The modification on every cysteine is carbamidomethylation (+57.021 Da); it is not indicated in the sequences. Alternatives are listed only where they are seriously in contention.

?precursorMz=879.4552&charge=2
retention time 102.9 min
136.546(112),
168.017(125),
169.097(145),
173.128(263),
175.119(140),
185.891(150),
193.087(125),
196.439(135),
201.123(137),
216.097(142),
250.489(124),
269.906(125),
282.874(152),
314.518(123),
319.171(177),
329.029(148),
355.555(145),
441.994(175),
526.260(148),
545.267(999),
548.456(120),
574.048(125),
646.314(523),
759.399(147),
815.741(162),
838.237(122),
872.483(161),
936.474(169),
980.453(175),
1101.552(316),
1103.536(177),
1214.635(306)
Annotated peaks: y1 (175.119), y3 (319.171), y5 (545.267), y6 (646.314), y7 (759.399), y8 (872.483), y10 (1101.552), y11 (1214.635), b2 (201.123), b5-H2O (526.260), a2 (173.128), int. NT (216.097)
Top hit: SLNTQIDNLLTPEGSR
Certainty: very high
Modified residues: none
Calculated monoisotopic mass: 1756.8955 Da
Error: +0.2 ppm
Bonds covered: 9 of 15
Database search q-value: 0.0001
Neutral mass: 1756.896 Da

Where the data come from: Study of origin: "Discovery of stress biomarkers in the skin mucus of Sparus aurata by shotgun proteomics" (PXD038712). Organism of origin: Sparus aurata. Conditions of this sample: material: skin mucus; treatment: hypoxia. Digestion: trypsin. MS/MS acquired on Q Exactive.